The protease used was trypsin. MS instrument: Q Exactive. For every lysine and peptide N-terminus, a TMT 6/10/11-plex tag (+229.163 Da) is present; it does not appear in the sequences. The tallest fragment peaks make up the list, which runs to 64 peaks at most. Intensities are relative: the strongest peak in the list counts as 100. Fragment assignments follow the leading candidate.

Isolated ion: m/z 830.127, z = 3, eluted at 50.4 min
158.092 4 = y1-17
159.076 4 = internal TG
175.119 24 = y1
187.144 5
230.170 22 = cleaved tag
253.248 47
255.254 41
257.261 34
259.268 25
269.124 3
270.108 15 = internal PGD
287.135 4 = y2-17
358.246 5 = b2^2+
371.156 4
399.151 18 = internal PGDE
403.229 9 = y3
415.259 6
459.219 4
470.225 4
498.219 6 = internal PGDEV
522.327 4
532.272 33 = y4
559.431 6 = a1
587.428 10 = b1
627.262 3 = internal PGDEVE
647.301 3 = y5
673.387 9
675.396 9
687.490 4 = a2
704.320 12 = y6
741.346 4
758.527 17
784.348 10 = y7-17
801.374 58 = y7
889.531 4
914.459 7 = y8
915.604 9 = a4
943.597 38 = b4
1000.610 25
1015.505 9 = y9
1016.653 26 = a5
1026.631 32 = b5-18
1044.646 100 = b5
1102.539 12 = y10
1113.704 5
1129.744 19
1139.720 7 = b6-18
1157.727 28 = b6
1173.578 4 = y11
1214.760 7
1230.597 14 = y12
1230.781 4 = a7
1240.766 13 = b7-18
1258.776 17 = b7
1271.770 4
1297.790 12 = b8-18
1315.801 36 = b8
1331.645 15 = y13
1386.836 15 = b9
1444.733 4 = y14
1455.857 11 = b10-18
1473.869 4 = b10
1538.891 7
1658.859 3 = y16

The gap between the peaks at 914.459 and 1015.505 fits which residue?
A residue mass of 101.048, that of threonine (T), matches the observed gap of 101.046.

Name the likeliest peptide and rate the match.
KQDITITGASTLPGDEVER
Probability correct: 99%

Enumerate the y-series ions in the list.
y1, y3, y4, y5, y6, y7, y8, y9, y10, y11, y12, y13, y14 and y16.

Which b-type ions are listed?
b1, b2, b4, b5, b6, b7, b8, b9 and b10.

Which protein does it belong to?
Stromal 70 kDa heat shock-related protein, chloroplastic (HSP70, Q02028, Pisum sativum), residues 557 to 575 (not unique: other genes encoding it, 2).